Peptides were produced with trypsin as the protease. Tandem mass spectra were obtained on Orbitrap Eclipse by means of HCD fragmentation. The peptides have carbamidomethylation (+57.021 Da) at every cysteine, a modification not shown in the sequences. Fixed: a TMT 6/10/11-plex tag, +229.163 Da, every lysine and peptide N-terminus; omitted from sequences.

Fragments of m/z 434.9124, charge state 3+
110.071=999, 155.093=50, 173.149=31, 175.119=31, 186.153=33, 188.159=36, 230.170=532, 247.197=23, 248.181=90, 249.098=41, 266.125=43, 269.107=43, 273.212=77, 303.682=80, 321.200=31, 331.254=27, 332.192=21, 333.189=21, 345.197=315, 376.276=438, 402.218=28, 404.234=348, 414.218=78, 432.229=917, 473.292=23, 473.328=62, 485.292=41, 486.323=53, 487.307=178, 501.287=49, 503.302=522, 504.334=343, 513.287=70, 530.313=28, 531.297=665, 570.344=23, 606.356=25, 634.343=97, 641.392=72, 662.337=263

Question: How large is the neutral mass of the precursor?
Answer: From (m/z − 1.00728) × 3 we get 1301.715 Da.

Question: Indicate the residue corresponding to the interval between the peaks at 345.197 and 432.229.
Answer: The difference is 87.032, which corresponds to serine (S), residue mass 87.032.

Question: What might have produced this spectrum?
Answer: DSVMHQK - 99%

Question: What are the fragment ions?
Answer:
ion	m/z
y1	376.276
y2	504.334
y3	641.392
y3^2+	321.200
b1	345.197
b2	432.229
b3	531.297
b4	662.337
y2-H2O	486.323
y2-NH3	487.307
b2-H2O	414.218
b3-H2O	513.287
a2	404.234
a3	503.302
a4	634.343
int HQ	266.125
int MH	269.107
immonium H	110.071
tag ion	230.170

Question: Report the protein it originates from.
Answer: Microtubule-associated protein 1A (Map1a, Q9QYR6), residues 1369 to 1375.

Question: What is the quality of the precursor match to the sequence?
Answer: Computed m/z 434.9129, giving -1.1 ppm error.

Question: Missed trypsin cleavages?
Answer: The peptide contains none.